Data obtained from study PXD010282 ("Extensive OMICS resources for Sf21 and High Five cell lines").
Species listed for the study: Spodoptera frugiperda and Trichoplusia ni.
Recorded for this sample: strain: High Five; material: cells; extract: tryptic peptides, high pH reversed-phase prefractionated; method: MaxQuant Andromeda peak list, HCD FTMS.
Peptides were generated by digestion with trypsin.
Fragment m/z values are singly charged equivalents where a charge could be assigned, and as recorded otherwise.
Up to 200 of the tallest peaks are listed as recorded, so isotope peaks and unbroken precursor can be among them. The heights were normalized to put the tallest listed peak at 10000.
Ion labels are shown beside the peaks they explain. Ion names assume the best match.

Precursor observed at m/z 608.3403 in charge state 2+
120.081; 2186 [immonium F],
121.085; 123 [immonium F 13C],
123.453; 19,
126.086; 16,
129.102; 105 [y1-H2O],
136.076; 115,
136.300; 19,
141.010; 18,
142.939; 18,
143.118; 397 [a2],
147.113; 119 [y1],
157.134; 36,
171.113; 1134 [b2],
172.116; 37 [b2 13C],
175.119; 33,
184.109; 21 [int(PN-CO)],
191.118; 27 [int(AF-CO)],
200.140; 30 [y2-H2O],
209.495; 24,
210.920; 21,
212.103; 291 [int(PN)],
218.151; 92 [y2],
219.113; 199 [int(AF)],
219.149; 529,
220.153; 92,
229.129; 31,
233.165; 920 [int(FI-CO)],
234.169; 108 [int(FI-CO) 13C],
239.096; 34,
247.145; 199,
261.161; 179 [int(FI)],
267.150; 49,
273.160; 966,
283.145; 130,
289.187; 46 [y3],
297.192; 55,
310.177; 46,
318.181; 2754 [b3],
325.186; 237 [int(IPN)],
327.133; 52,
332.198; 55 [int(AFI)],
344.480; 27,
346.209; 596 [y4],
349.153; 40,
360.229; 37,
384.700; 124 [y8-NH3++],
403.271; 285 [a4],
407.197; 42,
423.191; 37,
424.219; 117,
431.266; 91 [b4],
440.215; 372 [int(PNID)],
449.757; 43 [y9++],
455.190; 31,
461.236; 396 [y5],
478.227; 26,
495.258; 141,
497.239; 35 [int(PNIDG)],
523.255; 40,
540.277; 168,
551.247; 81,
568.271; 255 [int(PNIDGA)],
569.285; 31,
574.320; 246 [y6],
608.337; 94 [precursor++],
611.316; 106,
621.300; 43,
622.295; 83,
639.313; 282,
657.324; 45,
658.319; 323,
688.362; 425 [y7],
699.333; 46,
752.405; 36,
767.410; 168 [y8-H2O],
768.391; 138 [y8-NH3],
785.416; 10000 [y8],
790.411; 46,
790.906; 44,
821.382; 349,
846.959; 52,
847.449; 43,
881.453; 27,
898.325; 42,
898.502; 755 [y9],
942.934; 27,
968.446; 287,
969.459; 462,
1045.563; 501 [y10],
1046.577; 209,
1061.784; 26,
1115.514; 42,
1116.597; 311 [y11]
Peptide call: VAFIPNIDGAAK
Estimated probability: 0.99
Formula: C56H90N14O16 | Calculated monoisotopic mass: 1214.6659 Da | Precursor mass error: +0.1 ppm | Backbone bonds with an ion: 11 of 11 | Source protein: UDP-glucose:glycoprotein glucosyltransferase (LOC113492729, A0A7E5VCZ8) | Location: 798-809 | Species: Trichoplusia ni | Measured neutral mass: 1214.666 Da | Order not fixed by the main ion series: none